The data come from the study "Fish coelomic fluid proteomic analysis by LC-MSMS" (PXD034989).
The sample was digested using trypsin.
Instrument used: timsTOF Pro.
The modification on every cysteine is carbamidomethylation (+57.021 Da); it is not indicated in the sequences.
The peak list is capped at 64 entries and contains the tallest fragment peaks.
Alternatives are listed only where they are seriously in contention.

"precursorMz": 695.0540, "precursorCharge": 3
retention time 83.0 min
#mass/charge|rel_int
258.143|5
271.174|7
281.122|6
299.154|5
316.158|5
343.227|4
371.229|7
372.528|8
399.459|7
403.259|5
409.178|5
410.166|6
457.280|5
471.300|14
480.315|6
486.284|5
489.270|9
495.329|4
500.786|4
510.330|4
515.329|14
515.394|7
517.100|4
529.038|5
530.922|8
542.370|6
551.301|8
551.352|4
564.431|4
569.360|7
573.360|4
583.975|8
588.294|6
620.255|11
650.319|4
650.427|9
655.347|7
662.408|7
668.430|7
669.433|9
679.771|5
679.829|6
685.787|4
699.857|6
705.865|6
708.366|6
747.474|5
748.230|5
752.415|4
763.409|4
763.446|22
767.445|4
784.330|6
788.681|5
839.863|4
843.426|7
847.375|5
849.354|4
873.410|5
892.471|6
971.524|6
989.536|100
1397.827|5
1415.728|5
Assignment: VVLGSLVPNSQPETFINIR
Match confidence: high
PTMs: none
Elemental formula: C94H155N25O28
Calculated monoisotopic mass: 2082.1473 Da
Bond coverage: 7 of 18
Protein match: Venom factor isoform X1 (LOC106592053, A0ABM3DZ83)
Residues: 1067-1085
Residues the ladder does not order: V1-L6, P8-Q11, I16-R19
Matched peaks: internal LGS (258.143) | y2-NH3 (271.174) | internal LGSL (371.229) | y4 (515.329) | b6-H2O (551.352) | b6 (569.360) | b7-H2O (650.427) | y5 (662.408) | b7 (668.430) | y12-NH3 2+ (699.857) | y12 2+ (708.366) | b8-H2O (747.474) | y6 (763.446) | y7 (892.471) | y8-H2O (971.524) | y8 (989.536) | y12 (1415.728)